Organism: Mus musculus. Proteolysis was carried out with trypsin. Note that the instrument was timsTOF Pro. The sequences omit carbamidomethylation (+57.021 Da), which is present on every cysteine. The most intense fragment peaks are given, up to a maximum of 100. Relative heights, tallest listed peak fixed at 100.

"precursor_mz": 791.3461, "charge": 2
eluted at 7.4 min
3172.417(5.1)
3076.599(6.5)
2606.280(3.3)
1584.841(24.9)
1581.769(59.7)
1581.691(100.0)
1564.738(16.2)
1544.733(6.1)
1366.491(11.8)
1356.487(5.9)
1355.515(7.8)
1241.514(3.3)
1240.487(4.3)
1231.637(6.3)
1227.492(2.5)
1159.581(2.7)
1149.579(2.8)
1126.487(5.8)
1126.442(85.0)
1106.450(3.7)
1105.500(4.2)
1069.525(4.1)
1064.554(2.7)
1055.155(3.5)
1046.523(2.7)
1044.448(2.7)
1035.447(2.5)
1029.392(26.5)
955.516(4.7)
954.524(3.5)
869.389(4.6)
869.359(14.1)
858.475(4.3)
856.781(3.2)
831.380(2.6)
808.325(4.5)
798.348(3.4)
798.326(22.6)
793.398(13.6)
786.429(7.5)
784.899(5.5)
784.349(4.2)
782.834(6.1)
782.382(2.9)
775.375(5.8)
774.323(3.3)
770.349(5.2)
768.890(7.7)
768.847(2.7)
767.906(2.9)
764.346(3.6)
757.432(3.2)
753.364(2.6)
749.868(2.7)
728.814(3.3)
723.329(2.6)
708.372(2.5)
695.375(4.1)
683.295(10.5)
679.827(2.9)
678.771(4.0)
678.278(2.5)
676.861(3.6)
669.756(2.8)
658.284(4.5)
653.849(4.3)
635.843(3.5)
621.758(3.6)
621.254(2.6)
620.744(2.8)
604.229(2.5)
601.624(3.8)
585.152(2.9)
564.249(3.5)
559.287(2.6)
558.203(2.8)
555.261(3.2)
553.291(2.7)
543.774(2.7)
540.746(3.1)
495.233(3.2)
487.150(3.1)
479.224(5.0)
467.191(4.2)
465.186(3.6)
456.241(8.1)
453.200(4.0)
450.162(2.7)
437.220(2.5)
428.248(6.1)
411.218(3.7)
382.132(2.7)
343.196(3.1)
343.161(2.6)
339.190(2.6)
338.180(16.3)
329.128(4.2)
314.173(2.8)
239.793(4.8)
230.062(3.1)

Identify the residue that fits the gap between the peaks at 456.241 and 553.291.
The gap comes to 97.050. The residue that fits is proline (P), residue mass 97.053.

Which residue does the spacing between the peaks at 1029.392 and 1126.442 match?
The residue mass of proline (P) is 97.053, which matches the gap of 97.050.

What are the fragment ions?
- 338.180: y2
- 453.200: y3
- 683.295: y5
- 798.326: y6
- 869.359: y7
- 1029.392: y8
- 1126.442: y9
- 1240.487: y10
- 620.744: y10^2
- 1355.515: y11
- 456.241: b4
- 553.291: b5
- 784.349: b7
- 669.756: y11-NH3^2
- 1227.492: b11-NH3
- 428.248: a4
- 782.834: p-NH3^2
- 329.128: int PCA
- 343.161: int LDN

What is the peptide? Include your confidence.
LLDNPCADETDYR
Certainty: confident, 99%
Alternative assignments: nothing close

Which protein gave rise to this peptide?
Leucine-rich repeat-containing protein 23 (Lrrc23, O35125), residues 274 to 286.

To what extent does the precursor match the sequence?
Expected m/z 791.3461; deviation 0.0 ppm.